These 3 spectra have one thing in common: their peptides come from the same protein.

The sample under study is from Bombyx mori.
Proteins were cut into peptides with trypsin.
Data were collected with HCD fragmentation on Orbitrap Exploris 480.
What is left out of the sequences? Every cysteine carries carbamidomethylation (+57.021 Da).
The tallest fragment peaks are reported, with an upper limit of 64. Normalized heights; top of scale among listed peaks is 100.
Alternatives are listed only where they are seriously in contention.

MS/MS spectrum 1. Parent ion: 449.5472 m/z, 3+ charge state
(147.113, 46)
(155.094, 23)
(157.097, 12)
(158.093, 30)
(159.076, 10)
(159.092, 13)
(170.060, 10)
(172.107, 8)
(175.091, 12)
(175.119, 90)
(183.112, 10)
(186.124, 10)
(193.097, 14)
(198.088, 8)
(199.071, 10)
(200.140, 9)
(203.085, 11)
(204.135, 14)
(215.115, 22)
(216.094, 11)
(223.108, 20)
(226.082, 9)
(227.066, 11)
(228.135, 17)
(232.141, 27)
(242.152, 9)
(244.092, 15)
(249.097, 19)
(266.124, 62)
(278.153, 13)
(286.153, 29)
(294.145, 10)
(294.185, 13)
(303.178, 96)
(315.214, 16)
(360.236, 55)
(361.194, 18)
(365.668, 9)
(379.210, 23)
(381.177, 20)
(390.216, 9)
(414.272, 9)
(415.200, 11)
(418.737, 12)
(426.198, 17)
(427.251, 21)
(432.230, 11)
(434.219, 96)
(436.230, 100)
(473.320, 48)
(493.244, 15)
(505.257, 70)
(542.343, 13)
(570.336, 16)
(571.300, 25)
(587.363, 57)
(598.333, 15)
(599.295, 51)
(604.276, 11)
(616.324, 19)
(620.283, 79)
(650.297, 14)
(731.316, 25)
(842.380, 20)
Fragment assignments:
y1-NH3	158.093
internal-AM-CO	175.091
y1	175.119
internal-AM	203.085
y2-NH3	215.115
y2	232.141
internal-QL	242.152
internal-QD	244.092
b2-NH3	249.097
b2	266.124
y3-NH3	286.153
y3	303.178
y7-H2O²⁺	365.668
b3	379.210
y4	434.219
b4	436.230
y5	505.257
a5	571.300
b5	599.295
y6	620.283
y7-NH3	731.316
b7	842.380
Ranking: {"HQLGYQDAMAGR": "secure, 99%"}

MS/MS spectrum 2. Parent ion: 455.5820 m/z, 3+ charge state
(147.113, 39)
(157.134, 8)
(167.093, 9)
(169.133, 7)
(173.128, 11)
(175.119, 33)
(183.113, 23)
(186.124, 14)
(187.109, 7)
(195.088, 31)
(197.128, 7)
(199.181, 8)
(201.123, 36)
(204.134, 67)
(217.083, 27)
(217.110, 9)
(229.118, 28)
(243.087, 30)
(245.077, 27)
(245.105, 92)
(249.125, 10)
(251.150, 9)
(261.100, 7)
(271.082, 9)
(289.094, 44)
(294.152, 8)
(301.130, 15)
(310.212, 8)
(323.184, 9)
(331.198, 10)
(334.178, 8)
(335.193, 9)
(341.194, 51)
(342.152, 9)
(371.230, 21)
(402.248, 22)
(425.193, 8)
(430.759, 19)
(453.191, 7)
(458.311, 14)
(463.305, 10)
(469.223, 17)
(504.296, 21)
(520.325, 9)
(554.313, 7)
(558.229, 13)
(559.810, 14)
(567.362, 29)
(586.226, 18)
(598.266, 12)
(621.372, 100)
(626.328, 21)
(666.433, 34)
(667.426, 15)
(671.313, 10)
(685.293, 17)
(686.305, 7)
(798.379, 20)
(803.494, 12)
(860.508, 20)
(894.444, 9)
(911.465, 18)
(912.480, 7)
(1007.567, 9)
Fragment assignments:
y1	147.113
y2-H2O	186.124
y2-NH3	187.109
a2	201.123
y2	204.134
b2	229.118
y3-H2O	323.184
y3	341.194
y7²⁺	402.248
y8²⁺	430.759
internal-HVLL	463.305
y9²⁺	504.296
y10-H2O²⁺	559.810
y5	567.362
y11²⁺	626.328
y6	666.433
b7	798.379
y7	803.494
y8	860.508
b8	911.465
Ranking: {"LDEFGHVLLHGK": "secure, 99%"}

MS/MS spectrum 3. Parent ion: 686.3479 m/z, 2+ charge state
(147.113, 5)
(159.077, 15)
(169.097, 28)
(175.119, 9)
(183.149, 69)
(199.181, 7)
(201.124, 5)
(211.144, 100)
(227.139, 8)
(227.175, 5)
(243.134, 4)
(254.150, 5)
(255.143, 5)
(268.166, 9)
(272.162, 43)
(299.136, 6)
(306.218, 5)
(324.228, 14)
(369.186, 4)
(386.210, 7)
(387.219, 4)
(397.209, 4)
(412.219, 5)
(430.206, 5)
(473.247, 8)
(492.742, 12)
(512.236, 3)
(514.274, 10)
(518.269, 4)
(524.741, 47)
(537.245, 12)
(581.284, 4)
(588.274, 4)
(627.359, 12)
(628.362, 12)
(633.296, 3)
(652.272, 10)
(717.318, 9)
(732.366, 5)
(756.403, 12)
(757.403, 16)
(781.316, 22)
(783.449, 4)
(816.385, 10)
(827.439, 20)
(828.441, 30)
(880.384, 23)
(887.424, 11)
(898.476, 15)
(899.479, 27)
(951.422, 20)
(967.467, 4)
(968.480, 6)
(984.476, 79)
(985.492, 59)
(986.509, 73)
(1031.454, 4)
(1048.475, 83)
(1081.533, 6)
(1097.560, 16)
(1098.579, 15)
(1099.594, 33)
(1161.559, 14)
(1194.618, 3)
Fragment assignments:
y1	175.119
a2	183.149
b2	211.144
internal-PAV	268.166
b3-H2O	306.218
b3	324.228
internal-PAVE	397.209
y4-CH4SO	473.247
y9-CH4SO²⁺	492.742
internal-PAVED	512.236
y9²⁺	524.741
y4	537.245
y10²⁺	581.284
y5-CH4SO	588.274
y5	652.272
y6-CH4SO	717.318
y6	781.316
y7-CH4SO	816.385
y7	880.384
y8-CH4SO	887.424
y8	951.422
y9-CH4SO	984.476
y9-NH3	1031.454
y9	1048.475
y10-CH4SO	1097.560
y10	1161.559
y11-CH4SO	1194.618
Ranking: {"LPLPAVEDTM(+15.99)NR": "secure, 99%"}

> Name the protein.
carnitine O-palmitoyltransferase (101737109, A0A8R2AIX3).

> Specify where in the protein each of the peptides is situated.
LPLPAVEDTMNR (174-185), LDEFGHVLLHGK (434-445), HQLGYQDAMAGR (638-649).

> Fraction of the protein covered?
36 of 778 residues; coverage 5%.